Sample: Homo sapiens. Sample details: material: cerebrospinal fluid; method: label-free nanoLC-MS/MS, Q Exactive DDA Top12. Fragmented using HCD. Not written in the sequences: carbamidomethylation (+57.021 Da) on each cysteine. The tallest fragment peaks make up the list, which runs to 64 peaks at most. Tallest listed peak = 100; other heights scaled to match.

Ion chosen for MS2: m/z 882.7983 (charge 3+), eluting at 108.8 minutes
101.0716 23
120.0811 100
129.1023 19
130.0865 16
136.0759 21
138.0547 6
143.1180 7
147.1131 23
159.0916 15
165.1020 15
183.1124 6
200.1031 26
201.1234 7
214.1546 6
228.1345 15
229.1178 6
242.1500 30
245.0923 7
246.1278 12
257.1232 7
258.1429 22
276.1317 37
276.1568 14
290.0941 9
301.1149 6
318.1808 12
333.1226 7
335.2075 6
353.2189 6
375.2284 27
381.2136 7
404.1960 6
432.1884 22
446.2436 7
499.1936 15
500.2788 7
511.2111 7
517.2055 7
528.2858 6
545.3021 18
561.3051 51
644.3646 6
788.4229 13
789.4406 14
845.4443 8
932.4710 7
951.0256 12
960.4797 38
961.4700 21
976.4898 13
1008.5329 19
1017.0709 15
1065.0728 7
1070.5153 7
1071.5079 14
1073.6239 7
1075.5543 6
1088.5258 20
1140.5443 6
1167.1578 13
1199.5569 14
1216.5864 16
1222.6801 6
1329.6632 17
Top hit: GLFQVVSGGMVLQLQQGDQVWVEK via the M+1 peak - 0.90
Modified residues: none
Monoisotopic mass: 2644.3683 Da
Backbone bonds with an ion: 16 of 23
Protein match: Complement C1q subcomponent subunit A (C1QA, P02745)
Position in protein: 196-219
Taxon: Homo sapiens
Peak identities:
  120.0811 imm(F)
  561.3051 y4
  960.4797 y8
  276.1317 internal FQ
  242.1500 internal LQ
  375.2284 y3
  147.1131 y1
  101.0716 imm(Q)
  258.1429 y2-H2O
  1088.5258 y9
  129.1023 y1-H2O
  545.3021 b5
  1329.6632 y11
  130.0865 y1-NH3
  1216.5864 y10
  159.0916 imm(W)
  228.1345 internal QV
  1199.5569 y10-NH3
  1071.5079 y9-NH3
  276.1568 y2
  788.4229 b8
  976.4898 b10
  318.1808 b3
  845.4443 b9
  257.1232 internal QQ
  446.2436 b4
  1070.5153 y9-H2O
  201.1234 internal VE-CO
  333.1226 internal SGGM
  143.1180 a2
  229.1178 internal VE
  644.3646 b6
  1075.5543 b11
  528.2858 b5-NH3
  301.1149 internal QGD
  214.1546 internal LQ-CO